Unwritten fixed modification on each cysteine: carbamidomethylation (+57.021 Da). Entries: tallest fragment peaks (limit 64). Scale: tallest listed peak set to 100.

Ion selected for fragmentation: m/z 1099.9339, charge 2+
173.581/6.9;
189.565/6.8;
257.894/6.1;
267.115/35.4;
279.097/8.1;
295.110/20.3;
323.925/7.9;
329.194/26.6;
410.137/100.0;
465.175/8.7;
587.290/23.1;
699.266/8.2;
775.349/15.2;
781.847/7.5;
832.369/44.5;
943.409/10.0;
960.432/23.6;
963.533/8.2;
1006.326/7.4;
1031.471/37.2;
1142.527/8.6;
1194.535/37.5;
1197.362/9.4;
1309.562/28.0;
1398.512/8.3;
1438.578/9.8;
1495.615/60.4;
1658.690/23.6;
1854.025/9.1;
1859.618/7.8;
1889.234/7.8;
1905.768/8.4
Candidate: MYDMYGEDYAQGGMGGGSPGR
Probability: 99%
Not ruled out: none
PTMs: none | Formula: C91H131N25O33S3 | Neutral mass: 2197.853 Da | Residues the ladder does not order: M1-Y2, G6-E7, G13-M14, G15-S18, P19-R21
Assignments:
410.137 → b3
1495.615 → y16
832.369 → y10
1194.535 → y13
1031.471 → y12
267.115 → a2
1309.562 → y14
329.194 → y3
960.432 → y11
1658.690 → y17
587.290 → y7
295.110 → b2
775.349 → y9
943.409 → y11-NH3
279.097 → internal-YD

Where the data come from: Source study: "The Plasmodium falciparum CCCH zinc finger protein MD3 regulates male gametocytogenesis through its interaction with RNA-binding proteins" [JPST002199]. Experimental condition: organism: Plasmodium falciparum. The protease used was trypsin. For these spectra the fragmentation method was HCD.